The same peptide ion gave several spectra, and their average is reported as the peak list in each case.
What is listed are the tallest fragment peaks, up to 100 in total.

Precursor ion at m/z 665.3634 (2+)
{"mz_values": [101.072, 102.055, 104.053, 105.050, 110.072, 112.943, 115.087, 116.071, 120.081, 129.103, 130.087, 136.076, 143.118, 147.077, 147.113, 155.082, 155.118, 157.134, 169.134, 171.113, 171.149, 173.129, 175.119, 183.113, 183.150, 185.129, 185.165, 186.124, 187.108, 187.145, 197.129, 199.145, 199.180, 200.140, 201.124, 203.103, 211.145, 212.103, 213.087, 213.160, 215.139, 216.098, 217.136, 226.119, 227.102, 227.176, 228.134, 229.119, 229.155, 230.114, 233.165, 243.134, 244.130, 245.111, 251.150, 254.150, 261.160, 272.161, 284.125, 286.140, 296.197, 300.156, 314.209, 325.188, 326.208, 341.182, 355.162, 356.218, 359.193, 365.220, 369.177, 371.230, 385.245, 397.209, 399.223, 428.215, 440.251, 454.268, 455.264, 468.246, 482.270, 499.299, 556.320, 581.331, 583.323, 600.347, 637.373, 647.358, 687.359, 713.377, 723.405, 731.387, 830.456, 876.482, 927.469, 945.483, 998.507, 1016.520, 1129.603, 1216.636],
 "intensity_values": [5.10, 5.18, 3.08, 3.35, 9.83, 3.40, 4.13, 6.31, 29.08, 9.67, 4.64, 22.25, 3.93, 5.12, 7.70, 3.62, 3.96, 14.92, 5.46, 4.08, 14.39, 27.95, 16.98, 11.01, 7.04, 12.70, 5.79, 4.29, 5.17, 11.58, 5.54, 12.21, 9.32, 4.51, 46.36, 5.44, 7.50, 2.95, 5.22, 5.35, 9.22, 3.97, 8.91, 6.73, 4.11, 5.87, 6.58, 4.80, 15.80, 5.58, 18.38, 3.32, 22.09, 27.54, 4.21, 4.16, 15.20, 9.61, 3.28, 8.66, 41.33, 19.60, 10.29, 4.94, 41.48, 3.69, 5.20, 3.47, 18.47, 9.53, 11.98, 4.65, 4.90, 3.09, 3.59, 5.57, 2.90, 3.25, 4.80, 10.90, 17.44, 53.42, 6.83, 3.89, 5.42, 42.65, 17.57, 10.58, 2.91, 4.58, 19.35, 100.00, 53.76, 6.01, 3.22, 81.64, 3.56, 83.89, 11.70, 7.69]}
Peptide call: LSIADVMTPGGIR (confidence 99%)
Modified residues: none
Molecular formula: C57H100N16O18S
Share of listed intensity explained: 55%
Backbone bonds with an ion: 9 of 12
Protein's organism: Escherichia coli
Stretches of unproven order: P9-I12
Fragment ions:
731.39  y7
1016.52  y10
945.48  y9
830.46  y8
499.30  y5
201.12  b2
600.35  y6
296.20  b3-H2O
173.13  a2
300.16  internal-IAD
175.12  y1
157.13  internal-IA-CO
185.13  internal-IA
1129.60  y11
183.11  b2-H2O
314.21  b3
272.16  internal-SIA
286.14  internal-ADV
1216.64  y12
228.13  internal-GGI
583.32  y6-NH3
325.19  internal-PGGI
385.25  b4
713.38  y7-H2O
254.15  internal-SIA-H2O
171.11  internal-GI
143.12  internal-GI-CO
581.33  b6-H2O
155.08  internal-PG
399.22  internal-IADV
998.51  y10-H2O
927.47  y9-H2O
104.05  imm(M)
212.10  internal-PGG

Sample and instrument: Material from Escherichia coli was analysed. The fragmentation method was HCD.